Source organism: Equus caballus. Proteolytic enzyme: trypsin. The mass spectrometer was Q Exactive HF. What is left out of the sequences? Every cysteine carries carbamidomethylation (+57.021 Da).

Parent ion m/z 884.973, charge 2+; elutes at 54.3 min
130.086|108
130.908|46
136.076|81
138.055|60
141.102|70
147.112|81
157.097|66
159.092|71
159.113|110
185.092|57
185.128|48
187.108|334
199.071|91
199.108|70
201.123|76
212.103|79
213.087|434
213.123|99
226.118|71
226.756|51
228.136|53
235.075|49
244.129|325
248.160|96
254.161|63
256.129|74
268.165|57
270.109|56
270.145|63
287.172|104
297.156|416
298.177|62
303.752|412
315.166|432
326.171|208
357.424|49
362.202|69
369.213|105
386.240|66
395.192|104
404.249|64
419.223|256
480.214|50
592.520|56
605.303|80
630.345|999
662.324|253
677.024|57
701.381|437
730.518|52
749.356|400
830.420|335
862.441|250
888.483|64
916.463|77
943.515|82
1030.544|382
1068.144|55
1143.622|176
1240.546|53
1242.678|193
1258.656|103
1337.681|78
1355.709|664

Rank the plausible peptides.
VSVGAPDLSLEAPEGSIK - 99%

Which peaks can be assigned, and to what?
130.086 y1-NH3; 147.112 y1; 157.097 internal VG; 159.113 a2; 185.092 internal PD-CO; 187.108 b2; 201.123 internal LS; 213.087 internal PD; 226.118 internal GAP; 228.136 internal VGA; 244.129 internal SVG; 268.165 b3-H2O; 315.166 internal SVGA; 326.171 internal PDL; 386.240 y4-H2O; 404.249 y4; 630.345 y6; 701.381 y7; 830.420 y8; 943.515 y9; 1030.544 y10; 1143.622 y11; 1258.656 y12; 1337.681 y13-H2O; 1355.709 y13

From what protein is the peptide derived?
AHNAK nucleoprotein (AHNAK, A0A3Q2HJF2), residues 5374 to 5391.